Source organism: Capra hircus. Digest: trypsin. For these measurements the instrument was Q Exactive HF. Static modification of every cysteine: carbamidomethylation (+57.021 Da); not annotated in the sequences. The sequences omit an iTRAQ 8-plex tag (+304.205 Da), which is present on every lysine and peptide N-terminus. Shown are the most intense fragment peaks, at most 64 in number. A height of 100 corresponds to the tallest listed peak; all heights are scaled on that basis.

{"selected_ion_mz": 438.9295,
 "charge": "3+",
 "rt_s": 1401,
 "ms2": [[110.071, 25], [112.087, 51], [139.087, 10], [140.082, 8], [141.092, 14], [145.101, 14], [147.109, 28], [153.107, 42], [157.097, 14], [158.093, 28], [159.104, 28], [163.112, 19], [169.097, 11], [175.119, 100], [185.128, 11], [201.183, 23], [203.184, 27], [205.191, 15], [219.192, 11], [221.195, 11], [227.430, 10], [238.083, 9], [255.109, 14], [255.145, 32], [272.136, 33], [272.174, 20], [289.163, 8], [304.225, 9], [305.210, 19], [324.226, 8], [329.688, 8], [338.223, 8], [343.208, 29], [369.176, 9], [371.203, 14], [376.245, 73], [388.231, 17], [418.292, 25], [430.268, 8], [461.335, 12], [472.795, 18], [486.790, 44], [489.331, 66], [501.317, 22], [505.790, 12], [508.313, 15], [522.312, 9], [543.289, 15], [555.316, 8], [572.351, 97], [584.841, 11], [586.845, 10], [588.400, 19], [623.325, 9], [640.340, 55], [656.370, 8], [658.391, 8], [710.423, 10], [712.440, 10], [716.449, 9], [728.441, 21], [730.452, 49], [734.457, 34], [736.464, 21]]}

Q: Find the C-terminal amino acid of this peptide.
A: R = arginine.

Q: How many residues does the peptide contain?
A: Length: 9 residues.

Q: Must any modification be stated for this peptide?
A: No, there is none to report.

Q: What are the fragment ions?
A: y1 = 175.12, y2 = 272.17, y3 = 343.21, y5 = 543.29, y6 = 640.34, b1 = 418.29, b3²⁺ = 338.22, b6²⁺ = 486.79, b7²⁺ = 522.31, y1-NH3 = 158.09, y2-NH3 = 255.15, y6-NH3 = 623.33, internal PAEA = 369.18, R-NH3 immonium = 112.09, cleaved tag = 305.21

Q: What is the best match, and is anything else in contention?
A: LTRPAEAPR
Match confidence: very high, 99%

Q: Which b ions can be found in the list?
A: b1, b3, b6 and b7.

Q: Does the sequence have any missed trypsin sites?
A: Missed sites: 0.

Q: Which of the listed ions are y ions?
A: y1, y2, y3, y5 and y6.